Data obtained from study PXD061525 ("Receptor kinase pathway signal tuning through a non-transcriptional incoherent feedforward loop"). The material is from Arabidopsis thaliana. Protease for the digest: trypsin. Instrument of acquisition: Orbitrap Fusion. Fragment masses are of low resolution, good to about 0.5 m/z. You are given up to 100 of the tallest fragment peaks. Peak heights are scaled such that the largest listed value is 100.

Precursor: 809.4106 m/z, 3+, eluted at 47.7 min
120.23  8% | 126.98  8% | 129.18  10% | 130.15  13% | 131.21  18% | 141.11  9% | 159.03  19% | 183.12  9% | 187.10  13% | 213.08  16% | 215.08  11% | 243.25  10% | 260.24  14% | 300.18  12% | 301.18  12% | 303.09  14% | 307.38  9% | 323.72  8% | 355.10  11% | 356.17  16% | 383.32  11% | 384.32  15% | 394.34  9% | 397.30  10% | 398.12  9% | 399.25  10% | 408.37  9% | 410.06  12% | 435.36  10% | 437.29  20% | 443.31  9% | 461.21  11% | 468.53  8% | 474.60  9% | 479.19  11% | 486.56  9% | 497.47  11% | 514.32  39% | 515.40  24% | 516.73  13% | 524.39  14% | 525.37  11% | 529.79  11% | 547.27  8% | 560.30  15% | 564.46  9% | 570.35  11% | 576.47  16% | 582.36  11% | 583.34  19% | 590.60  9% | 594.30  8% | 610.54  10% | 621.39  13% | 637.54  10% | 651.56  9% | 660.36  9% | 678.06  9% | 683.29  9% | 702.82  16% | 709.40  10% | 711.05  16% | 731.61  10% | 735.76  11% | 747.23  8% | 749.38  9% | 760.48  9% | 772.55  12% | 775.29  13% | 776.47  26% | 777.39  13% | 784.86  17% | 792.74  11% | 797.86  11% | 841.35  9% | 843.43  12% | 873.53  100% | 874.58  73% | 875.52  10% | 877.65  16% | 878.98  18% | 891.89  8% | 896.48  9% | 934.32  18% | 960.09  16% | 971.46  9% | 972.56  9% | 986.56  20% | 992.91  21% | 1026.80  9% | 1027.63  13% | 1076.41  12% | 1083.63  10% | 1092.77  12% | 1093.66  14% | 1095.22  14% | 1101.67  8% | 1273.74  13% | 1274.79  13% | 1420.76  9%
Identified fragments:
* 760.48 = y6
* 159.03 = b2
* 873.53 = b8
* 1027.63 = b18++
* 141.11 = b2-H2O
* 260.24 = y2 or b3
Top candidate: SATPEEEEPPKLTKEEEELIK
ID confidence: 90%
PTMs: none | Elemental formula: C105H172N24O41 | Precursor error: -0.5 ppm | Matched intensity: 12% | Backbone bonds with an ion: 4 of 20 | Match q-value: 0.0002 | Measured neutral mass: 2425.210 Da | Order not shown by the fragments: S1-A2, T3-E8, P9-E15, L19-K21